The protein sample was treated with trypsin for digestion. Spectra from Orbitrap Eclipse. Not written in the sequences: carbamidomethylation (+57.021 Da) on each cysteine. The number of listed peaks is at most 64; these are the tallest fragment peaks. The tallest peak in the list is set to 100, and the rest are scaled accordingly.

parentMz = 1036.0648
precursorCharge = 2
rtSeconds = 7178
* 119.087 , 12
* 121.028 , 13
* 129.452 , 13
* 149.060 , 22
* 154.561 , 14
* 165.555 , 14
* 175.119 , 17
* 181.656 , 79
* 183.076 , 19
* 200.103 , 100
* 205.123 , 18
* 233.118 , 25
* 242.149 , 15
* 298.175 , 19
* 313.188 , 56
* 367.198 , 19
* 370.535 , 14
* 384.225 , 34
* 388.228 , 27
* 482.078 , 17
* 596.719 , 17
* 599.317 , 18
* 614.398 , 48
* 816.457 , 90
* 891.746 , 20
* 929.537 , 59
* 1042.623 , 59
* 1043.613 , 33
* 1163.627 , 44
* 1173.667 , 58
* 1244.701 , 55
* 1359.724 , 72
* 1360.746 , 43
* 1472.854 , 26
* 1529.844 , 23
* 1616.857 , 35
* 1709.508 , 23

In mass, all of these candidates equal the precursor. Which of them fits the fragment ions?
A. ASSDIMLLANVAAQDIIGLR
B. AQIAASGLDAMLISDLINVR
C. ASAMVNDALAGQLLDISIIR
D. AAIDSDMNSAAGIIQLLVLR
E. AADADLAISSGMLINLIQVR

Answer: B

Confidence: 99%
Peak identities:
175.119	y1
183.076	b2-NH3
200.103	b2
242.149	int. QI
313.188	b3
367.198	b4-NH3
384.225	b4
388.228	y3
599.317	b7
614.398	y5
816.457	y7
929.537	y8
1042.623	y9
1173.667	y10
1244.701	y11
1359.724	y12
1529.844	y14
1616.857	y15